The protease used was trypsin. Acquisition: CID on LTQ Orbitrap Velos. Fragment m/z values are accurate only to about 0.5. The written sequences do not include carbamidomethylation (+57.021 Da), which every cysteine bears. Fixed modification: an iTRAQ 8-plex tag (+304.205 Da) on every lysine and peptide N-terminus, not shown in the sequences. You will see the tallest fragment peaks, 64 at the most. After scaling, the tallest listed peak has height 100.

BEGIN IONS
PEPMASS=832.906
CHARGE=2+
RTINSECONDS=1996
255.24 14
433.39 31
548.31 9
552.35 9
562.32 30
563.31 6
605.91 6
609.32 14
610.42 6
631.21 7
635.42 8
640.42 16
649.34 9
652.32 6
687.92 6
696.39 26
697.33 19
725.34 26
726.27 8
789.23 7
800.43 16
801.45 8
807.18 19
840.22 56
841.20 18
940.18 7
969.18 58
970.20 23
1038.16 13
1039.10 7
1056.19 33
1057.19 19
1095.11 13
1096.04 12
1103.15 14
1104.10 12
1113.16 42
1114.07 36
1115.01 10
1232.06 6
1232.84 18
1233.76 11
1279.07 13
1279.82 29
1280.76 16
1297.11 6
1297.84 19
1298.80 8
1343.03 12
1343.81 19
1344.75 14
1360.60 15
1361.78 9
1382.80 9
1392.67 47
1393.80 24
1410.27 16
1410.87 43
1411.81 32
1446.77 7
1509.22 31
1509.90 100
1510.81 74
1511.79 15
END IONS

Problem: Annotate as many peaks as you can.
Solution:
255.24 y2
552.35 y5
609.32 y6
696.39 y7
433.39 b1
562.32 b2
725.34 b3
840.22 b4
969.18 b5
1297.84 b9
1410.87 b10
1509.90 b11
1392.67 b10-H2O
563.31 b2 isotope
610.42 y6 isotope
726.27 b3 isotope
841.20 b4 isotope
970.20 b5 isotope
1298.80 b9 isotope
1393.80 b10-H2O isotope
1411.81 b10 isotope
1510.81 b11 isotope

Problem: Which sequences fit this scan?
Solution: {"QEYDESGPSIVH": "99%"}

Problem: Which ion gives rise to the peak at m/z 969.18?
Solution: For m/z 969.18, the assignment is b5: the first 5 residues (QEYDE), charge 1+.

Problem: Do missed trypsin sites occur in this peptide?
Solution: No.

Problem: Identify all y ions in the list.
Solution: y2, y5, y6 and y7.

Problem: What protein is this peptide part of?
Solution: Actin, cytoplasmic 2 (Actg1, P63259, Rattus norvegicus), residues 360 to 371; it is shared, with other genes numbering 4.